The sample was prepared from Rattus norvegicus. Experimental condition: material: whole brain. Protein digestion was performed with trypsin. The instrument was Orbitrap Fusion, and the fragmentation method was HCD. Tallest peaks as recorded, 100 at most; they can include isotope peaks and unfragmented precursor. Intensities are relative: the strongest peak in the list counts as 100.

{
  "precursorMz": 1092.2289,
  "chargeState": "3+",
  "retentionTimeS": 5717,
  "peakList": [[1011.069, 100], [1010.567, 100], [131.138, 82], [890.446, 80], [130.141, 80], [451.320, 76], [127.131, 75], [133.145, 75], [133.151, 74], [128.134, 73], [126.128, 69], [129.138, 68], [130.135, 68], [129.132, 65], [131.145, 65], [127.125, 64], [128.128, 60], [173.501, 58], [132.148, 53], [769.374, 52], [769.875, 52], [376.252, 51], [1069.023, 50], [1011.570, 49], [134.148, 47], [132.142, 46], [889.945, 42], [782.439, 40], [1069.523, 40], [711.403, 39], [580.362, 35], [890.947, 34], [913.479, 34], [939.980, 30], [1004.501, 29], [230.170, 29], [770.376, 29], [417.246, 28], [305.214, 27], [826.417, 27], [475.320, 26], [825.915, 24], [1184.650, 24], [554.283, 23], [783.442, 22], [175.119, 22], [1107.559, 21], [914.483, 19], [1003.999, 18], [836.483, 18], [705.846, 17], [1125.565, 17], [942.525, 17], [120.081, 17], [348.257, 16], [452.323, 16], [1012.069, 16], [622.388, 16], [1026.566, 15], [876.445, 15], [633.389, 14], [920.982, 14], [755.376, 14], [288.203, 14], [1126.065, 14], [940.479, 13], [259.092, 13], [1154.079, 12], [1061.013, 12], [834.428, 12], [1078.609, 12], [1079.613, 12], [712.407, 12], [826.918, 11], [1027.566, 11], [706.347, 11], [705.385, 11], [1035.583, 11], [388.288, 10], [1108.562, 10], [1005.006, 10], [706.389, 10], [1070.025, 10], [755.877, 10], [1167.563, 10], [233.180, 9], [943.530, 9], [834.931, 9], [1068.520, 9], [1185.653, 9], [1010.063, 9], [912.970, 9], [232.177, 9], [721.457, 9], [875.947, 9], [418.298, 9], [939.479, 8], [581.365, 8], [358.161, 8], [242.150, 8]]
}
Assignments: 451.320: y1 +K(+304.21); 580.362: y2 +E; 711.403: y3 +M; 782.439: y4 +A; 913.479: y5 +M; 1026.566: y6 +L; 705.385: b3 +(+304.21)-RED; 1107.559: b7; 554.283: b7^2+; 769.374: b11^2+; 825.915: b12^2+ +L; 889.945: b13^2+ +Q; 939.479: b14^2+ +V; 1003.999: b15^2+ +E; 1068.520: b16^2+ +E; 358.161: int VEE; 305.214: whole tag; 126.128: reporter ion; 127.125: reporter ion; 127.131: reporter ion; 128.128: reporter ion; 128.134: reporter ion; 129.132: reporter ion; 129.138: reporter ion; 130.135: reporter ion; 130.141: reporter ion; 131.138: reporter ion; 131.145: reporter ion; 132.142: reporter ion; 132.148: reporter ion; 133.145: reporter ion; 133.151: reporter ion; 134.148: reporter ion; 452.323: y1 isotope; 581.365: y2 isotope; 706.389: b3 isotope; 712.407: y3 isotope; 769.875: b11^2+ isotope; 770.376: b11^2+ 2nd isotope; 783.442: y4 isotope; 826.417: b12^2+ isotope; 826.918: b12^2+ 2nd isotope; 890.446: b13^2+ isotope; 890.947: b13^2+ 2nd isotope; 914.483: y5 isotope; 1004.501: b15^2+ isotope; 1005.006: b15^2+ 2nd isotope; 1027.566: y6 isotope; 1108.562: b7 isotope
Call: (+304.21)-REDSLSDSSQQLQVEELLMAMEK(+304.21), probability 0.99
Mods: a TMTpro tag on the N-terminus and a TMTpro tag on K23; Elemental formula: C125[13C]14H234N32[15N]4O49S2; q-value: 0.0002; Protein's organism: Rattus norvegicus; Neutral mass: 3273.665 Da